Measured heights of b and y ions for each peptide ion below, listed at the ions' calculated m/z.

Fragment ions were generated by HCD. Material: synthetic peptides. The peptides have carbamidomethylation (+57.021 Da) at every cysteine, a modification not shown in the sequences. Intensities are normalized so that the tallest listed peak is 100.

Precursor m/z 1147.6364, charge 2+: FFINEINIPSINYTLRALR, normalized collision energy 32
175.119 50 y1
295.144 50 b2
651.314 50 b5
652.378 50 y11²⁺
822.483 75 y14²⁺
1000.568 50 y17²⁺
1303.748 100 y11

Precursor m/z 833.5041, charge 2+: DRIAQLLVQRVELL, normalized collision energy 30
245.186 5 y2
272.135 10 b2
385.219 5 b3
405.745 4 b7²⁺
456.257 4 b4
584.315 4 b5
597.359 8 b10²⁺
646.893 4 b11²⁺
697.399 7 b6
711.415 33 b12²⁺
757.457 4 y6
767.957 15 b13²⁺
775.991 100 y13²⁺
810.483 7 b7
856.525 4 y7
909.552 11 b8
969.609 9 y8
1037.610 5 b9
1082.693 5 y9
1281.789 6 y11
1394.873 7 y12

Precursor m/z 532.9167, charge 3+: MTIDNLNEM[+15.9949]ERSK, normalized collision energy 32
147.113 10 y1
233.095 41 b2
234.145 8 y2
390.246 17 y3
398.187 3 y6²⁺
455.208 9 y7²⁺
461.206 2 b4
511.750 13 y8²⁺
519.289 10 y4
568.772 42 y9²⁺
626.285 100 y10²⁺
666.324 19 y5
682.827 87 y11²⁺
733.351 75 y12²⁺
795.367 23 y6
909.409 48 y7
1022.494 10 y8
1136.536 8 y9
1251.563 19 y10

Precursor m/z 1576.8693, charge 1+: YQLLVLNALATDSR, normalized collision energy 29
175.119 4 y1
262.151 100 y2
377.178 4 y3
405.213 3 b3
478.226 2 y4
549.263 4 y5
617.366 3 b5
730.450 4 b6
733.384 4 y7
915.530 6 b8
1028.614 3 b9
1099.651 4 b10
1315.726 5 b12